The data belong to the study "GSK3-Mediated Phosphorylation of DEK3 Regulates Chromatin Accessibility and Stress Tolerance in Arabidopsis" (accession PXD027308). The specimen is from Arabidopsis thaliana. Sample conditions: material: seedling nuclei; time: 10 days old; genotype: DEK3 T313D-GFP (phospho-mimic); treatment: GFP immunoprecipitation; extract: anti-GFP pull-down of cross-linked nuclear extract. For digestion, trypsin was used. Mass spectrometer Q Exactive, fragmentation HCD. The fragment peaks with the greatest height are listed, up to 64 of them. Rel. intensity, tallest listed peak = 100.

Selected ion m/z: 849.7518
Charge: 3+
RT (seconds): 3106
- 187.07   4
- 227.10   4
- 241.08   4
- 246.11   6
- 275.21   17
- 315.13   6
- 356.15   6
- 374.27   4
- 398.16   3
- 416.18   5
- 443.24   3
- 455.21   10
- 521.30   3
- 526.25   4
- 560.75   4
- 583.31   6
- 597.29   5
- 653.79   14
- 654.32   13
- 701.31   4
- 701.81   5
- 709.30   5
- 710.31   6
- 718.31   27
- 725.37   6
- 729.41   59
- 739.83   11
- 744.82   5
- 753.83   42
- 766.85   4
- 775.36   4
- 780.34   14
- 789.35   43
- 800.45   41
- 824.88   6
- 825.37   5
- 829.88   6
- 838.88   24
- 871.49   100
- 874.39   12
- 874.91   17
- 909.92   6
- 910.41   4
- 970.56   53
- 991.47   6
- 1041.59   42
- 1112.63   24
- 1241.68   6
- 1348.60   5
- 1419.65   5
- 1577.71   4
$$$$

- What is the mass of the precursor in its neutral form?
  Take the m/z, subtract 1.00728, multiply what remains by 3, and you get 2546.234 Da.

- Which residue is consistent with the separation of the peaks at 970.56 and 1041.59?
  The gap amounts to 71.03; the matching residue is alanine (A) at residue mass 71.04.

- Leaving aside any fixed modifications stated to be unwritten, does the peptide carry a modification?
  No.

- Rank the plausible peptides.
  SASSTKKDGEEGEEAAVAAPEEVKK
Conf.: almost certain

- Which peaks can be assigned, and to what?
  y2 at 275.21, y3 at 374.27, y6 at 729.41, y7 at 800.45, y8 at 871.49, y9 at 970.56, y10 at 1041.59, y10^2+ at 521.30, y11 at 1112.63, y12 at 1241.68, b3 at 246.11, b10 at 991.47, b11^2+ at 560.75, b13^2+ at 653.79, b14^2+ at 718.31, b15^2+ at 753.83, b16 at 1577.71, b16^2+ at 789.35, b17^2+ at 838.88, b18^2+ at 874.39, b19^2+ at 909.92, b4-18 at 315.13, b5-18 at 416.18, b14-18^2+ at 709.30, b15-18^2+ at 744.82, b16-18^2+ at 780.34, b17-18^2+ at 829.88, internal GE at 187.07, internal PE at 227.10, internal PEE at 356.15, internal PEEV at 455.21, internal PEEVK at 583.31

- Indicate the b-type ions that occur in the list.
  b3, b10, b11, b13, b14, b15, b16, b17, b18 and b19.